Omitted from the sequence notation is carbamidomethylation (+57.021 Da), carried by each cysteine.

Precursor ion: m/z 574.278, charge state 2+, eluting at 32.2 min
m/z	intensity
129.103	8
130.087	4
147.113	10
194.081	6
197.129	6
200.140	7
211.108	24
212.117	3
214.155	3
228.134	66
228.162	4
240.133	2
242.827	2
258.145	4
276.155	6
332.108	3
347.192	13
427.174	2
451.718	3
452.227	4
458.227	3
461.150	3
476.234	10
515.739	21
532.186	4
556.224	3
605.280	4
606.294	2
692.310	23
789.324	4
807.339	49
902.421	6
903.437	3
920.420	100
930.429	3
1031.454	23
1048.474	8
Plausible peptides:
- VQIDSEEAEK | 99%
Bonds covered: 9 of 9
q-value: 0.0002
Taxon: Ramazzottius varieornatus
Measured neutral mass: 1146.541 Da
Order not shown by the fragments: none
Assigned peaks:
mz,ion
920.420,y8
228.134,b2
807.339,y7
211.108,b2-NH3
692.310,y6
1031.454,y9-NH3
515.739,y9-H2O^2+
347.192,y3
476.234,y4
147.113,y1
1048.474,y9
129.103,y1-H2O
200.140,a2
276.155,y2
605.280,y5
258.145,y2-H2O
130.087,y1-NH3
789.324,y7-H2O
461.150,int. DSEE
332.108,int. DSE
458.227,y4-H2O

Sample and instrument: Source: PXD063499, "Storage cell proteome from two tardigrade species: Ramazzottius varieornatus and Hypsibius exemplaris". The study covers Ramazzottius varieornatus and Hypsibius exemplaris. Experimental condition: material: storage cells; treatment: starved 48 h. Digestion of the proteins employed trypsin. Instrument: Orbitrap Exploris 480; fragmentation: HCD.